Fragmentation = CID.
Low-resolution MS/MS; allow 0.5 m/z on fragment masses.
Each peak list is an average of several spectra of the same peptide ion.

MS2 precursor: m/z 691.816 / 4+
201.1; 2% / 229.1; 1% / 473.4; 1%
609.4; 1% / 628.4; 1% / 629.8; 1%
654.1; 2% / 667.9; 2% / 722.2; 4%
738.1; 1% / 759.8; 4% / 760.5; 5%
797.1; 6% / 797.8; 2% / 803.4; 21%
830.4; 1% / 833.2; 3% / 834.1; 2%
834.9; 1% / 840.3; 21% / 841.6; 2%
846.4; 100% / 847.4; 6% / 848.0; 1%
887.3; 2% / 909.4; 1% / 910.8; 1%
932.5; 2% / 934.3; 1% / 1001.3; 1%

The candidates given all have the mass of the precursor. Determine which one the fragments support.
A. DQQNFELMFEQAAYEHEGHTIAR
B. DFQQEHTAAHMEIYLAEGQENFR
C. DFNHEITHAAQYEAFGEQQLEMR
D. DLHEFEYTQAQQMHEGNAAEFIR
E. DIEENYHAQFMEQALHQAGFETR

E, namely DIEENYHAQFMEQALHQAGFETR.

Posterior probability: 0.99
Identified fragments: 759.8 (y13++) | 833.2 (y14++) | 722.2 (y18+++) | 803.4 (y20+++) | 846.4 (y21+++) | 797.1 (y20-H2O+++) | 840.3 (y21-H2O+++)